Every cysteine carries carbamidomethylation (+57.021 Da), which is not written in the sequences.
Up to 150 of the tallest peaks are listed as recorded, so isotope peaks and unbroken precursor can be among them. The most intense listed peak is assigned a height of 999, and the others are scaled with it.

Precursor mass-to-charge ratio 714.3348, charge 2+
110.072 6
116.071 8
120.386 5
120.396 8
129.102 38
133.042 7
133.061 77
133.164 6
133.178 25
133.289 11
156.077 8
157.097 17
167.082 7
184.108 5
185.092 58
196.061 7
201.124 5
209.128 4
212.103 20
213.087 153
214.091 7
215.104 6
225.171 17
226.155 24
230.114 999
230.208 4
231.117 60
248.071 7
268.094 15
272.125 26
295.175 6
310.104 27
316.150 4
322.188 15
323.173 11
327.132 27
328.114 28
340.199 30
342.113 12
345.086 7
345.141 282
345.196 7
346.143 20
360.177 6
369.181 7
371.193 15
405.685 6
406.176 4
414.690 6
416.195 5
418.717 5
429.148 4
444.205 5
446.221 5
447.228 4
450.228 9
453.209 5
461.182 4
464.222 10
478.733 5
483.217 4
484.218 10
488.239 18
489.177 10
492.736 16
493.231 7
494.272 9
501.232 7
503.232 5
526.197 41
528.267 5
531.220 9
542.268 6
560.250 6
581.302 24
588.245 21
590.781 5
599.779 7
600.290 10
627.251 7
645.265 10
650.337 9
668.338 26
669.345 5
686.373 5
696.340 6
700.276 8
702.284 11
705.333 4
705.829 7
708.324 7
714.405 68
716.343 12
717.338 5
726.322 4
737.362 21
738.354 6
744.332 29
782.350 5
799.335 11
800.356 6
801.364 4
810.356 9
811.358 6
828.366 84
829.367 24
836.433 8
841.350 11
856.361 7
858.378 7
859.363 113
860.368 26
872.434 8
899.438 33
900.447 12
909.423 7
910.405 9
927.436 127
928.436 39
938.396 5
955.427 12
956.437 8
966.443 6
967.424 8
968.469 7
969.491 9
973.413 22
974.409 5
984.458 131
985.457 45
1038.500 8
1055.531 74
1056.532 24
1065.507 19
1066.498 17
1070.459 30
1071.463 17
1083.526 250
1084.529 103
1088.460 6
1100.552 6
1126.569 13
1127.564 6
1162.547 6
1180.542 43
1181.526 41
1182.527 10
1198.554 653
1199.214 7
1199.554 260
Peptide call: KPNPGSSCVGVDPN
Probability: 99%
Mods: only the fixed ones | Matched intensity: 82% | Cleavage: one end was not made by the enzyme
Annotated peaks: 133.061 = y1; 230.114 = y2; 345.141 = y3; 444.205 = y4; 501.232 = y5; 1088.460 = y11; 226.155 = b2; 340.199 = b3; 494.272 = b5; 581.302 = b6; 668.338 = b7; 828.366 = b8; 414.690 = b8^2+; 927.436 = b9; 464.222 = b9^2+; 984.458 = b10; 492.736 = b10^2+; 1083.526 = b11; 542.268 = b11^2+; 1198.554 = b12; 599.779 = b12^2+; 212.103 = y2-H2O; 213.087 = y2-NH3; 327.132 = y3-H2O; 328.114 = y3-NH3; 483.217 = y5-H2O; 973.413 = y10-H2O; 1070.459 = y11-H2O; 209.128 = b2-NH3; 322.188 = b3-H2O; 323.173 = b3-NH3; 810.356 = b8-H2O; 405.685 = b8-H2O^2+; 406.176 = b8-NH3^2+; 909.423 = b9-H2O; 910.405 = b9-NH3; 966.443 = b10-H2O; 967.424 = b10-NH3; 484.218 = b10-NH3^2+; 1065.507 = b11-H2O; 1180.542 = b12-H2O; 1181.526 = b12-NH3; 590.781 = b12-H2O^2+; 899.438 = a9; 1055.531 = a11; 705.333 = p-H2O^2+; 129.102 = int VG-CO; 157.097 = int VG; 215.104 = int VD; 248.071 = int SC; 272.125 = int GVD; 371.193 = int VGVD; 416.195 = int CVGV; 453.209 = int PNPGS; 489.177 = int PGSSC; 588.245 = int PGSSCV; 133.042 = immonium C(cam); 214.091 = y2-NH3 13C; 231.117 = y2 13C; 346.143 = y3 13C; 669.345 = b7 13C; 705.829 = p-H2O^2+ 13C; 811.358 = b8-H2O 13C; 829.367 = b8 13C; 900.447 = a9 13C; 928.436 = b9 13C; 974.409 = y10-H2O 13C; 985.457 = b10 13C; 1056.532 = a11 13C; 1071.463 = y11-H2O 13C; 1084.529 = b11 13C; 1182.527 = b12-NH3 13C; 1199.554 = b12 13C

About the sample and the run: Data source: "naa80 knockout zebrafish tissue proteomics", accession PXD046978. The sample was obtained from Danio rerio. Recorded for this sample: material: gut; genotype: wild type. The protease here was trypsin. Instrument: Orbitrap Exploris 480; fragmentation: HCD.